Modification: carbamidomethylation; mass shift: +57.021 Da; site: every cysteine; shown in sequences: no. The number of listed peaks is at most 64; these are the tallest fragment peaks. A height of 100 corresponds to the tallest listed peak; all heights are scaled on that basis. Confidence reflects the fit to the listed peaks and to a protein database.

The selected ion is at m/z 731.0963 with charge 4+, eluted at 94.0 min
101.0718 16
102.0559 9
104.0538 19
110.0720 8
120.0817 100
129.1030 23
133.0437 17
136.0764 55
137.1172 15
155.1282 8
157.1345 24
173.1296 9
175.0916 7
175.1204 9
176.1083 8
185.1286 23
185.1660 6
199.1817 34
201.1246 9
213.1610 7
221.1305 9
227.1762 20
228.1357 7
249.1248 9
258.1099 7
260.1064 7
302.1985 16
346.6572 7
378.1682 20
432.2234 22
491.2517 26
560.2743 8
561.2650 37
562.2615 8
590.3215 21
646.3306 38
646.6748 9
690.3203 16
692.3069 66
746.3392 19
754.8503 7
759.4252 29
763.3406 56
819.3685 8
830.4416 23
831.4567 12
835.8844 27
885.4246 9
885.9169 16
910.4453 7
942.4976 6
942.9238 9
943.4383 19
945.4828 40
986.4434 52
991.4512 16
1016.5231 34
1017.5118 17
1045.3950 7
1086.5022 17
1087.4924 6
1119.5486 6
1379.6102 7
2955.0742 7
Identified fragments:
ion	m/z
y1 +R	175.1204
y3 +QE	432.2234
y4 +E	561.2650
y5 +M	692.3069
y5++	346.6572
y6 +A	763.3406
y8 +DI	991.4512
y9 +K	1119.5486
y9++	560.2743
y11++ +ME	690.3203
y13++ +YQ	835.8844
y14++ +V	885.4246
y15++ +D	942.9238
y16++ +S	986.4434
y18++ +SL	1086.5022
b2 +FT	249.1248
b3 +E	378.1682
b4 +L	491.2517
b5 +V	590.3215
b7-H2O	819.3685
a2	221.1305
IA-CO internal	157.1345
SL-CO internal	173.1296
IA internal	185.1286
LV-CO internal	185.1660
SL internal	201.1246
LV internal	213.1610
EQ internal	258.1099
VC internal	260.1064
immonium Q	101.0718
immonium E	102.0559
immonium M	104.0538
immonium F	120.0817
immonium C(cam)	133.0437
immonium Y	136.0764
Match: FTELVCSLSDVYQMEKDIAMEQER, 0.99
Modifications: only the fixed ones
Calculated monoisotopic mass: 2920.3293 Da
Bonds covered: 17 of 23
From protein: Protein-tyrosine kinase 2-beta (PTK2B, Q14289)
Position in protein: 672-695
Species: Homo sapiens

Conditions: The biological material was derived from Homo sapiens. Sample details: extract: whole proteome; method: triplex SILAC (light/medium/heavy), basic reversed-phase fractionation, Q Exactive; silac mix: light DMSO, medium lenalidomide 1 uM, heavy lenalidomide 10 uM; fraction: 15. The protease used was trypsin. Fragmentation mode: HCD.